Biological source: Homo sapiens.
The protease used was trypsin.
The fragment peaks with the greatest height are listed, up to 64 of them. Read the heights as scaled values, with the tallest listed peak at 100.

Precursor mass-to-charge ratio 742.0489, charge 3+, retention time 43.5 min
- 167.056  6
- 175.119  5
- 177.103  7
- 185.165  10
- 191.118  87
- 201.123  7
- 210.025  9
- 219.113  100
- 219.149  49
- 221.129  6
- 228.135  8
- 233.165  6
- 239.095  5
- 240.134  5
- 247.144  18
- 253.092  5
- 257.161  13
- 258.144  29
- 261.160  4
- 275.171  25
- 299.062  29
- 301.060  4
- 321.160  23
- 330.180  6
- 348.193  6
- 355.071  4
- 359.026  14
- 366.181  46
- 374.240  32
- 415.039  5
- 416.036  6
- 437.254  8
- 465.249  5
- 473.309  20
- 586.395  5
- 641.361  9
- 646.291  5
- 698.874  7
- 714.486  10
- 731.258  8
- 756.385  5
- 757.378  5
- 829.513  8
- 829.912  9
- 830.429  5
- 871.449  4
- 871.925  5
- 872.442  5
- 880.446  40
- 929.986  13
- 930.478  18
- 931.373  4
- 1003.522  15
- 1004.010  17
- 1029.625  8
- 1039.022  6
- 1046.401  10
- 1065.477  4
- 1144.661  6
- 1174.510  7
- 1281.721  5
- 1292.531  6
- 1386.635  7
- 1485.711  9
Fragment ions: 275.171 = y2 +QK, 374.240 = y3 +V, 473.309 = y4 +V, 586.395 = y5 +I, 714.486 = y6 +K, 829.513 = y7 +D, 1029.625 = y9 +TV, 1144.661 = y10 +D, 1281.721 = y11 +H, 641.361 = y11++, 698.874 = y12++ +D, 756.385 = y13++ +D, 880.446 = y15++ +TF, 929.986 = y16++ +V, 1003.522 = y17++ +F, 1039.022 = y18++ +A, 219.113 = b2 +FA, 366.181 = b3 +F, 465.249 = b4 +V, 257.161 = y2-H2O, 258.144 = y2-NH3, 871.449 = y15-H2O++, 871.925 = y15-NH3++, 191.118 = a2, 437.254 = a4, 201.123 = internal VT, 219.149 = internal FV-CO, 228.135 = internal VQ, 247.144 = internal FV, 253.092 = internal DH, 330.180 = internal FVT-H2O, 348.193 = internal FVT
Possible sequences: {"FAFVTFDDHDTVDKIVVQK": 0.99}
Modified residues: none
Formula: C103H154N24O31
Share of listed intensity explained: 70%
Measured neutral mass: 2223.125 Da
Order not fixed by the main ion series: T5-F6, T11-V12, Q18-K19